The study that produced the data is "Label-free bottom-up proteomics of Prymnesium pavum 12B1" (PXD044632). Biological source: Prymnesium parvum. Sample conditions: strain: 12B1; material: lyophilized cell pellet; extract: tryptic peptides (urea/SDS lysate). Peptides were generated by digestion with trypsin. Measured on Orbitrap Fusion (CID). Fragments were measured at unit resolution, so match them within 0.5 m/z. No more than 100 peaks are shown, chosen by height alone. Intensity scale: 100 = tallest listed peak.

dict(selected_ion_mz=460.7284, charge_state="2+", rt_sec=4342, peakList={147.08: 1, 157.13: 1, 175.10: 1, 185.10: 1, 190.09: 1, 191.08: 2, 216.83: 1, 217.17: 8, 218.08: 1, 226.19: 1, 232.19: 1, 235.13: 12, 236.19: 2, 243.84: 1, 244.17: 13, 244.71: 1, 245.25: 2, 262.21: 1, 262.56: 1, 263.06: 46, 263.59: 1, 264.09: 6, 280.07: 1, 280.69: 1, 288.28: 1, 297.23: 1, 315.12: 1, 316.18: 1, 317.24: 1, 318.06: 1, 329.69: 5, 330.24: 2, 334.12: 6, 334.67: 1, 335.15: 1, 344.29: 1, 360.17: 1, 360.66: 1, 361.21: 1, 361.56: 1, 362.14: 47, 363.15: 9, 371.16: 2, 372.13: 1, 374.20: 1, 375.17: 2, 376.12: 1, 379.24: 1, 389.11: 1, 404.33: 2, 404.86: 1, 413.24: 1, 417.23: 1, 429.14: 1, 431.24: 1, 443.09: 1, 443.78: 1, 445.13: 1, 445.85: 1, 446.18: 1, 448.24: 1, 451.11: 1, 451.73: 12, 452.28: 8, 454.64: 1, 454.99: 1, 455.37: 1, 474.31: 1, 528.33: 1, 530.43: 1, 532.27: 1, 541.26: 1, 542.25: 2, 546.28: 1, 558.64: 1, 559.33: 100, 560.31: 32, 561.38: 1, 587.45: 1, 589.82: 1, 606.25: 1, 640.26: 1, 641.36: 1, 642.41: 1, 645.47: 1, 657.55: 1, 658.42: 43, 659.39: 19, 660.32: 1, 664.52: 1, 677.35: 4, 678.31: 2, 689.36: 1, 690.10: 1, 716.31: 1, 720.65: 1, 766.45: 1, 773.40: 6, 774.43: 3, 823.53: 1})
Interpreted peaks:
- y2, 244.17
- y5, 559.33
- y6, 658.42
- y6^2+, 329.69
- y7, 773.40
- b2, 263.06
- b3, 362.14
- b6, 677.35
- a2, 235.13
- a3, 334.12
- p-H2O^2+, 451.73
- b3 isotope, 363.15
- y5 isotope, 560.31
- y6 isotope, 659.39
- b6 isotope, 678.31
Candidates, best first:
1) FDVPSMPK (0.99)
Calculated monoisotopic mass: 919.4473 Da
Backbone bonds with an ion: 4 of 7
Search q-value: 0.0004
Source protein: TolA protein (AB1Y20_022937, A0AB34JES2)
Species: Prymnesium parvum
Neutral mass: 919.442 Da